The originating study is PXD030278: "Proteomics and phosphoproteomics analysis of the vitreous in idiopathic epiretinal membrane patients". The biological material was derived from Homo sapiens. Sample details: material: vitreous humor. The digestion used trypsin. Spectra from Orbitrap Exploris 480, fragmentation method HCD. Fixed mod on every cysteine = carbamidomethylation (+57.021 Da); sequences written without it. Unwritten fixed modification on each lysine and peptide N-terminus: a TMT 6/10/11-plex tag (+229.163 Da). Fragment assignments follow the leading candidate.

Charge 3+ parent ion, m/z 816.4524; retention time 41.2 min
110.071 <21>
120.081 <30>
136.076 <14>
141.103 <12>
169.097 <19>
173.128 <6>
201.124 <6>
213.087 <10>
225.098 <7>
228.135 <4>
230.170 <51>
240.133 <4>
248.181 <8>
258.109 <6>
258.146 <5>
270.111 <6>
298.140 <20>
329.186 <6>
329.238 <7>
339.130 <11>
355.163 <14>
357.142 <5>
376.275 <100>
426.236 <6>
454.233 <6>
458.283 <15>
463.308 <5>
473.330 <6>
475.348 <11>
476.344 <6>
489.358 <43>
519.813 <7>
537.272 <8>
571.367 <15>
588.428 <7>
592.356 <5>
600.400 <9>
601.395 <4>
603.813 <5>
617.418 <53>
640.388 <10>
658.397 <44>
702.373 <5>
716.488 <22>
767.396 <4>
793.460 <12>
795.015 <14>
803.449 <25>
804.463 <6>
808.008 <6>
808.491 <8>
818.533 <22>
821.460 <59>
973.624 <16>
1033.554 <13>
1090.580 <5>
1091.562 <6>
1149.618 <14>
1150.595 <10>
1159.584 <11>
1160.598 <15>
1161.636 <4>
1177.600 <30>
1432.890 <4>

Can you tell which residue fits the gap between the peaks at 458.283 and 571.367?
The gap amounts to 113.084; the matching residue is leucine or isoleucine (L/I) at residue mass 113.084.

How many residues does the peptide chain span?
The peptide has 19 residues.

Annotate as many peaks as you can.
mz,ion
376.275,y(1)
489.358,y(2)
617.418,y(3)
716.488,y(4)
973.624,y(7)
329.238,b(1)
458.283,b(2)
571.367,b(3)
658.397,b(4)
821.460,b(5)
1033.554,b(7)
1090.580,b(8)
1177.600,b(9)
600.400,y(3)-NH3
640.388,b(4)-H2O
803.449,b(5)-H2O
1159.584,b(9)-H2O
793.460,a(5)
141.103,int(PA-CO)
169.097,int(PA)
173.128,int(LS-CO)
201.124,int(LS)
213.087,int(PD)
228.135,int(VQ)
240.133,int(GVT-H2O)
258.109,int(AEG)
258.146,int(GVT)
270.111,int(PDG)
298.140,int(PAE)
355.163,int(PAEG)
357.142,int(PDGS)
454.233,int(PAEGV)
136.076,imm. Y
230.170,intact tag
1160.598,b(9)-H2O 13C

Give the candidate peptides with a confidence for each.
{"VELSYPDGSPAEGVTVQIK": 0.99}

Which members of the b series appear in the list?
b1, b2, b3, b4, b5, b7, b8 and b9.

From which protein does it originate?
C3 and PZP-like alpha-2-macroglobulin domain-containing protein 8 (CPAMD8, Q8IZJ3), residues 366 to 384.

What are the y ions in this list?
y1, y2, y3, y4 and y7.

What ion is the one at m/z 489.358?
m/z 489.358 is y(2): the last 2 residues (IK), charge 1+.